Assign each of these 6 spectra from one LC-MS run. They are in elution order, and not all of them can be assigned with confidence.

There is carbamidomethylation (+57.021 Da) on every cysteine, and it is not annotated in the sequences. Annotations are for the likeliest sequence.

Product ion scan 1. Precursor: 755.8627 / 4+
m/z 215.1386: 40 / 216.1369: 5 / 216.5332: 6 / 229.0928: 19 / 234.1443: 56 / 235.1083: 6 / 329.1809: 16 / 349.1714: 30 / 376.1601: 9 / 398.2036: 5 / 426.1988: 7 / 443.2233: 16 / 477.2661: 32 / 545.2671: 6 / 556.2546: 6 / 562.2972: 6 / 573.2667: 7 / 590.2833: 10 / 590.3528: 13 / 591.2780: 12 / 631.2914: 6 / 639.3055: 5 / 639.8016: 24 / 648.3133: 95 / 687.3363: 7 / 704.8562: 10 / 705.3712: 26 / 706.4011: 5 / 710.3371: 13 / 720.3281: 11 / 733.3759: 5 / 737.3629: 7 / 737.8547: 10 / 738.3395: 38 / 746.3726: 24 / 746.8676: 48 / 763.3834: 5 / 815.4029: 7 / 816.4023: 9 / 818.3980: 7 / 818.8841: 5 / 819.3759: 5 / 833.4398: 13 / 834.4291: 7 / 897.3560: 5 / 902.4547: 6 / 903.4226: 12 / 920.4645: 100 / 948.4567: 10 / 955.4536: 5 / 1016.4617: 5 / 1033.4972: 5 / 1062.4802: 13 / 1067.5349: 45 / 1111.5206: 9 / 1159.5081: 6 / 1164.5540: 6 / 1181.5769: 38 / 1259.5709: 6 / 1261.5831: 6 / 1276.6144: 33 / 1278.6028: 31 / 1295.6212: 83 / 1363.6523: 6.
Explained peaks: none made
Candidates: no peptide assigned
Neutral mass: 3019.422 Da

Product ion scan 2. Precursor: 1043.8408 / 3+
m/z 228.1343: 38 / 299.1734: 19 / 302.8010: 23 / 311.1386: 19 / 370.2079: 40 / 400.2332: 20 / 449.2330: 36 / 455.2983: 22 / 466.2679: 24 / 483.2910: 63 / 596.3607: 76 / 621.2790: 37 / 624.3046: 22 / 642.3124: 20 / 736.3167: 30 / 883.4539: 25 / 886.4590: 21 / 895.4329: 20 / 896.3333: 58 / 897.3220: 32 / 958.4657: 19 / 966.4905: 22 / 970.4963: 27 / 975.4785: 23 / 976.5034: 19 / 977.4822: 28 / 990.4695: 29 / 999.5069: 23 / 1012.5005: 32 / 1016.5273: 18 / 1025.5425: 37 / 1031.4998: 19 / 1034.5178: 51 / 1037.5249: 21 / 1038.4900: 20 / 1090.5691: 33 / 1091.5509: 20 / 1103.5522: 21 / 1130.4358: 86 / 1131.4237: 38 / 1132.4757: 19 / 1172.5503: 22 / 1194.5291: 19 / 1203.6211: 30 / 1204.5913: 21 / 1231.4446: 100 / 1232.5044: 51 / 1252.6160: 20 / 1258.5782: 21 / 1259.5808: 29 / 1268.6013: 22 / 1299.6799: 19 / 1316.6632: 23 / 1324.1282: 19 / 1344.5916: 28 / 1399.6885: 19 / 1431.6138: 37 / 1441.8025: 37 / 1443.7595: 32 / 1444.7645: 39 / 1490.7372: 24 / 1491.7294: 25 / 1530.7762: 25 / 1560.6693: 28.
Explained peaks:
449.23 y_4
621.28 y_6 +GD
736.32 y_7 +N(+0.98)
896.33 y_8 +C
1130.44 y_10 +SF
1344.59 y_12 +LT
1431.61 y_13 +S
1560.67 y_14 +E
1324.13 y_23^2
370.21 b_4
483.29 b_5 +L
1441.80 b_13
1194.53 y_21-H2O^2
1258.58 y_22-H2O^2
466.27 b_5-NH3
455.30 a_5
299.17 internal AIN
Candidates:
  AAINLIQYTKDPIQESLTSFCN(+0.98)GDTNSK: 90%
Chemical formula: C134H213N35O49S | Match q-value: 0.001 | Neutral mass: 3128.501 Da | Residues the ladder does not order: A1-N4, I6-I13, L17-T18, S19-F20, G23-D24, T25-K28

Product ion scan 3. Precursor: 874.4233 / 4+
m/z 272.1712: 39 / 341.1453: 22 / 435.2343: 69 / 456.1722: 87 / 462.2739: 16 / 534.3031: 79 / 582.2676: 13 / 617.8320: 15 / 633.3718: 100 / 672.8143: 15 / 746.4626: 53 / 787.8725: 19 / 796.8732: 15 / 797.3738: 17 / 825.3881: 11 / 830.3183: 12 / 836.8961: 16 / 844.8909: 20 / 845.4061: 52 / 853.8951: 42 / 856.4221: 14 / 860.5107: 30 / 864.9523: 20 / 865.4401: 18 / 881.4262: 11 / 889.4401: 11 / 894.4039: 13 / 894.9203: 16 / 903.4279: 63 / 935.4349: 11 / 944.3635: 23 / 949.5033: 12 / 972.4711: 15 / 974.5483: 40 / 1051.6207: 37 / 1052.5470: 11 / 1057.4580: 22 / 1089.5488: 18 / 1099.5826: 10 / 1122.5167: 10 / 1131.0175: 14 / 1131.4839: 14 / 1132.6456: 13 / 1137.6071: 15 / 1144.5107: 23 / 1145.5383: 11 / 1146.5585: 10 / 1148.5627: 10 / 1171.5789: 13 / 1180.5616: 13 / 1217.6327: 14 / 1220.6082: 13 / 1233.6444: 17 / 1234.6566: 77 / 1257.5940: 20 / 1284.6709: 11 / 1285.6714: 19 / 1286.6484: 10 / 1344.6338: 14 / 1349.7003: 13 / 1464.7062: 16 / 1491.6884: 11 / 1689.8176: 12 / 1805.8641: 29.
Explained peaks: none made
Candidates: not identified
Neutral mass: 3493.664 Da

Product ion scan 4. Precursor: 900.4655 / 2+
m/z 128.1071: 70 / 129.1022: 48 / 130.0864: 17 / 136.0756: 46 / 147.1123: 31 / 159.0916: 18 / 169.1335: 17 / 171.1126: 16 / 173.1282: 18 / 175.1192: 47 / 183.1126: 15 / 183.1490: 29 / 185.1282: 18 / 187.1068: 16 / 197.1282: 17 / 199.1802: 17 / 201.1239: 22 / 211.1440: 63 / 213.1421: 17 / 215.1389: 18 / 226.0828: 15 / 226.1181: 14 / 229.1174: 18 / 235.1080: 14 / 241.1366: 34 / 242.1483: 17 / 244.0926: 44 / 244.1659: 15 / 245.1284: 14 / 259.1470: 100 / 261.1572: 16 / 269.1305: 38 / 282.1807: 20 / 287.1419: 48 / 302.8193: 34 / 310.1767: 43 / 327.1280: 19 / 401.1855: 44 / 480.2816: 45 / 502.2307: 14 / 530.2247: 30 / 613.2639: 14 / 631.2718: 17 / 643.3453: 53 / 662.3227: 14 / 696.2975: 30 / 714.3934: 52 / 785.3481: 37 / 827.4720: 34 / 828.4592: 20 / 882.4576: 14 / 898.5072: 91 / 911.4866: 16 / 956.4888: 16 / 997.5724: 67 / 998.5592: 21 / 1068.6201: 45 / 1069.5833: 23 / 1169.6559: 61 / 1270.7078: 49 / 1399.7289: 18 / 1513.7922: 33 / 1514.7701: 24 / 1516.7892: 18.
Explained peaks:
147.11 y_1 +K
310.18 y_2 +Y
480.28 y_4 +GI
643.35 y_5 +Y
714.39 y_6 +A
827.47 y_7 +L
898.51 y_8 +A
997.57 y_9 +V
1068.62 y_10 +A
1169.66 y_11 +T
1270.71 y_12 +T
1399.73 y_13 +E
1513.79 y_14 +N
287.14 b_2 +(+42.01)-LM
401.19 b_3 +N
530.22 b_4 +E
631.27 b_5 +T
129.10 y_1-H2O
130.09 y_1-NH3
269.13 b_2-H2O
613.26 b_5-H2O
785.35 b_7-H2O
128.11 a_1
259.15 a_2
502.23 a_4
171.11 internal AV
185.13 internal AL
226.08 internal NE-H2O
235.11 internal AY
242.15 internal AVA
244.09 internal NE
136.08 immonium Y
Candidates:
  (+42.01)-LMNETTAVALAYGIYK: 80%
Neutral mass: 1798.916 Da

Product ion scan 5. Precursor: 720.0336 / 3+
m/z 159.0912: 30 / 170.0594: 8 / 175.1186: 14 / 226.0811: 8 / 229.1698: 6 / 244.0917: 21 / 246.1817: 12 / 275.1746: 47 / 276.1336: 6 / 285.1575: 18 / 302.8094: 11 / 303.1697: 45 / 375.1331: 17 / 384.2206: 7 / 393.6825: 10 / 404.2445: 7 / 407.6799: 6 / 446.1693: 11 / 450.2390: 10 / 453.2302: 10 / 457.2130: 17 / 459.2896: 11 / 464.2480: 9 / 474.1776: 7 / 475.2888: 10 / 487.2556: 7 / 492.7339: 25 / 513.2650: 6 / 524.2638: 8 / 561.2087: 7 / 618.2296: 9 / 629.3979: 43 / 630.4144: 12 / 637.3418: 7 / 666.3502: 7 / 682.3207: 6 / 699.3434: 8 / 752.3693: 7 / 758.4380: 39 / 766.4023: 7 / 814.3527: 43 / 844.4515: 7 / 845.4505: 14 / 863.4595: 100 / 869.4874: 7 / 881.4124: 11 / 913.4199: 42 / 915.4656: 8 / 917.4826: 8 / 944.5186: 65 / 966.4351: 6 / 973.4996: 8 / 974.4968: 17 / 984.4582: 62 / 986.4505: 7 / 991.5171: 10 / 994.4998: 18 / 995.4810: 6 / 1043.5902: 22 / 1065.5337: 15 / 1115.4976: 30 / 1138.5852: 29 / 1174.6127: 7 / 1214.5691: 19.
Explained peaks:
246.18 y_2 +VK
459.29 y_4 +NV
629.40 y_6 +GL
758.44 y_7 +E
944.52 y_8 +W
1043.59 y_9 +V
1174.61 y_10 +M
474.18 b_3 +(+42.01)-YMH
561.21 b_4 +S
618.23 b_5 +G
814.35 b_7 +PV
407.68 b_7^2
913.42 b_8 +V
457.21 b_8^2
984.46 b_9 +A
492.73 b_9^2
1115.50 b_10 +M
1214.57 b_11 +V
464.25 y_8-NH3^2
966.44 b_9-H2O
285.16 internal GLN
384.22 internal GLNV
159.09 immonium W
Candidates:
  (+42.01)-YMHSGPVVAMVWEGLNVVK: 45%
Neutral mass: 2157.079 Da

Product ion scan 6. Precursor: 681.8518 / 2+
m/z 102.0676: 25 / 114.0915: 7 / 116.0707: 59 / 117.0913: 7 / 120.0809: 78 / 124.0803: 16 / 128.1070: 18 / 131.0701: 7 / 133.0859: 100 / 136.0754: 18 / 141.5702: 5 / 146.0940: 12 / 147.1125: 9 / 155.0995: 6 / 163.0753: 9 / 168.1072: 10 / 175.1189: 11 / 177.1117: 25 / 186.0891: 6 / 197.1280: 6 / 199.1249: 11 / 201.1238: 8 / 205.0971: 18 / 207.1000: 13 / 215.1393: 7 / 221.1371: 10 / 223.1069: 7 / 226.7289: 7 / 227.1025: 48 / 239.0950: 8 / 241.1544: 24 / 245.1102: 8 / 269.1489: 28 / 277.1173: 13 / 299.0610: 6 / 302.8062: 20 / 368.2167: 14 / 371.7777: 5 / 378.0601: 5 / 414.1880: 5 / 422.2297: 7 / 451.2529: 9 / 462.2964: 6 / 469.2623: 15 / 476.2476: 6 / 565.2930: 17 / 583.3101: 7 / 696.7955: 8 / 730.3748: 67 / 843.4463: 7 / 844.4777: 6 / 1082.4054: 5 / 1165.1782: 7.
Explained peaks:
116.07 y_1 +P
245.11 y_2 +E
269.15 b_2 +(+26.02)-EI
368.22 b_3 +V
469.26 b_4 +T
583.31 b_5 +N
730.37 b_6 +F
843.45 b_7 +L
227.10 y_2-H2O
451.25 b_4-H2O
565.29 b_5-H2O
241.15 a_2
201.12 internal VT
205.10 internal GF
277.12 internal FE
476.25 internal TNFL
120.08 immonium F
Candidates:
  (+26.02)-EIVTNFLAGFEP: 90%
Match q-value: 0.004 | Neutral mass: 1361.689 Da | Residues the ladder does not order: E1-I2, A8-F10

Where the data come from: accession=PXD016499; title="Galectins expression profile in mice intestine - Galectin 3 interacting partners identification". Species sampled: Mus musculus. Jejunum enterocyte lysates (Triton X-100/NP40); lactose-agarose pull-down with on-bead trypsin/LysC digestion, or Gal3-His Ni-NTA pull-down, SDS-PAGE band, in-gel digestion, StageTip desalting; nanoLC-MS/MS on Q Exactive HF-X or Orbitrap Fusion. Experimental condition: strain: C57BL/6; material: jejunum enterocytes. The proteins had been digested by trypsin. Tandem mass spectra were obtained by HCD.